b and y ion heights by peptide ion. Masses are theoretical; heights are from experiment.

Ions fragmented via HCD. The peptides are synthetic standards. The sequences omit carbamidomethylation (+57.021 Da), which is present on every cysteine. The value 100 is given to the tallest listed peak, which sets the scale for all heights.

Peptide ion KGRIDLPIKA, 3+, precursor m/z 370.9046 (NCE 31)
214.647[19] y4 2+ / 218.150[85] y2 / 285.672[37] b5 2+ / 331.234[11] y3 / 342.214[48] b6 2+
390.740[100] b7 2+ / 428.287[30] y4 / 447.282[7] b8 2+ / 455.309[7] b4 / 491.806[15] y9 2+
541.371[4] y5 / 570.336[48] b5 / 683.420[63] b6 / 893.557[7] b8

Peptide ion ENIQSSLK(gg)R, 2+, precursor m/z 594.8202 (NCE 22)
175.119[15] y1 / 244.093[46] b2 / 357.177[24] b3 / 416.735[9] y6 2+ / 417.257[13] y2
473.277[25] y7 2+ / 485.235[11] b4 / 530.341[7] y3 / 572.267[5] b5 / 617.373[32] y4
704.405[100] y5 / 832.464[82] y6 / 945.548[24] y7 / 1014.521[5] b8

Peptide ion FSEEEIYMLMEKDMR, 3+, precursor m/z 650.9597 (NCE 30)
175.119[9] y1 / 235.108[34] b2 / 306.159[100] y2 / 364.150[3] b3 / 405.186[5] y6 2+
421.186[9] y3 / 461.728[9] y7 2+ / 493.193[4] b4 / 527.248[13] y8 2+ / 549.281[14] y4
608.780[34] y9 2+ / 622.235[2] b5 / 665.322[26] y10 2+ / 678.324[20] y5 / 729.843[27] y11 2+
735.320[3] b6 / 794.364[31] y12 2+ / 809.364[42] y6 / 858.886[41] y13 2+ / 898.383[3] b7
902.402[60] y14 2+ / 922.448[36] y7 / 1053.489[34] y8 / 1216.552[39] y9 / 1329.636[8] y10

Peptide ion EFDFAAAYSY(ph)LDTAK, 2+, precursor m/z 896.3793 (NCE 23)
218.150[6] y2 / 392.145[24] b3 / 610.251[13] b5 / 681.288[30] b6 / 752.325[30] b7
790.338[9] y6 / 877.370[69] y7 / 915.388[10] b8 / 1040.434[98] y8 / 1111.471[100] y9
1182.508[96] y10 / 1253.545[44] y11

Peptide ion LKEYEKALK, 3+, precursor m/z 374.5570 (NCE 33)
147.113[100] y1 / 242.186[23] b2 / 260.197[52] y2 / 331.234[74] y3 / 371.229[19] b3
376.221[11] y6 2+ / 431.737[45] b7 2+ / 440.742[10] y7 2+ / 459.329[46] y4 / 504.790[27] y8 2+
534.292[6] b4 / 588.372[37] y5 / 663.335[5] b5 / 751.435[56] y6 / 862.467[24] b7
880.477[46] y7

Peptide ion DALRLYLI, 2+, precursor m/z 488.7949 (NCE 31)
132.102[42] y1 / 187.071[6] b2 / 228.632[1] b4 2+ / 245.186[15] y2 / 285.174[1] b5 2+
366.706[1] b6 2+ / 456.257[15] b4 / 569.341[29] b5 / 677.434[9] y5 / 732.404[100] b6
790.519[19] y6 / 845.488[59] b7

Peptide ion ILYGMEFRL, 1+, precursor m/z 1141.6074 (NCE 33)
227.175[5] b2 / 435.271[15] y3 / 447.260[5] b4 / 707.343[4] b6 / 752.376[3] y6
915.439[3] y7 / 1010.513[10] b8 / 1028.523[100] y8

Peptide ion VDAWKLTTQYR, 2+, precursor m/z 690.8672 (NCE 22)
175.119[8] y1 / 286.140[15] b3 / 338.182[8] y2 / 455.261[5] y7 2+ / 466.241[6] y3
472.219[25] b4 / 548.301[23] y8 2+ / 567.289[14] y4 / 583.819[100] y9 2+ / 600.314[11] b5
641.333[16] y10 2+ / 668.336[51] y5 / 713.398[22] b6 / 781.420[68] y6 / 814.446[7] b7
909.515[38] y7

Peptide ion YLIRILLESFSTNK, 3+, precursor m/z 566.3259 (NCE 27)
147.113[6] y1 / 261.156[18] y2 / 277.155[20] b2 / 386.758[7] b6 2+ / 449.235[23] y4
596.304[15] y5 / 654.370[10] y11 2+ / 659.424[10] b5 / 683.336[57] y6 / 710.912[100] y12 2+
767.454[33] y13 2+ / 772.508[35] b6 / 812.378[40] y7 / 885.592[19] b7 / 925.463[19] y8
1014.635[7] b8

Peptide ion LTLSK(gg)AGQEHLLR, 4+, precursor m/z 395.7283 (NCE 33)
175.119[68] y1 / 215.139[59] b2 / 269.677[18] y4 2+ / 288.203[43] y2 / 334.198[8] y5 2+
389.219[17] y9 3+ / 401.287[57] y3 / 418.230[17] y10 3+ / 426.738[52] y7 2+ / 455.925[9] y11 3+
462.257[100] y8 2+ / 538.346[60] y4 / 583.325[11] y9 2+ / 626.841[32] y10 2+ / 667.389[43] y5
795.447[14] y6 / 852.469[74] y7 / 923.506[100] y8

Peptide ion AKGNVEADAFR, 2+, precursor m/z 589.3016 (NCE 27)
175.119[8] y1 / 200.139[41] b2 / 257.161[4] b3 / 322.187[3] y2 / 371.204[8] b4
393.224[27] y3 / 470.272[11] b5 / 508.251[8] y4 / 553.783[47] y10 2+ / 579.289[26] y5
599.315[5] b6 / 670.352[2] b7 / 708.331[51] y6 / 785.379[8] b8 / 807.400[18] y7
921.442[13] y8 / 978.464[100] y9 / 1003.484[2] b10

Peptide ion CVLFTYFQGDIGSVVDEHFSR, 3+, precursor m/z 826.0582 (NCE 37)
175.119[13] y1 / 260.106[100] b2 / 262.151[13] y2 / 273.643[2] y4 2+ / 373.190[46] b3
409.219[19] y3 / 445.212[3] y7 2+ / 520.259[2] b4 / 546.278[35] y4 / 566.773[5] y10 2+
621.307[2] b5 / 623.315[2] y11 2+ / 675.321[54] y5 / 790.348[36] y6 / 889.416[40] y7
988.485[13] y8 / 1075.517[19] y9 / 1132.538[79] y10 / 1245.622[25] y11 / 1360.649[9] y12
1417.671[29] y13 / 1545.729[7] y14 / 1692.798[2] y15

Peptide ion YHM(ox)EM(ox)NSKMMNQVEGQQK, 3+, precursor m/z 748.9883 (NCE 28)
147.113[8] y1 / 275.171[5] y2 / 301.130[100] b2 / 448.165[7] b3 / 460.251[29] y4
527.210[7] b8 2+ / 577.208[5] b4 / 589.294[33] y5 / 592.730[20] b9 2+ / 658.251[4] b10 2+
688.362[29] y6 / 704.340[8] y12 2+ / 779.301[22] b12 2+ / 816.421[8] y7 / 828.836[16] b13 2+
834.879[5] y14 2+ / 838.286[5] b6 / 893.357[5] b14 2+ / 899.400[21] y15 2+ / 921.868[7] b15 2+
930.464[27] y8 / 972.918[73] y16 2+ / 985.897[14] b16 2+ / 1041.447[7] y17 2+ / 1049.926[9] b17 2+
1061.504[16] y9 / 1192.545[21] y10

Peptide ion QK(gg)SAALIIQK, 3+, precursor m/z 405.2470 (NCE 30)
147.113[29] y1 / 251.173[11] y4 2+ / 275.171[54] y2 / 300.659[3] b5 2+ / 371.204[2] b2
388.255[100] y3 / 458.236[3] b3 / 501.340[91] y4 / 529.273[5] b4 / 600.310[37] b5
614.424[24] y5 / 685.461[7] y6 / 713.394[29] b6 / 843.530[3] y8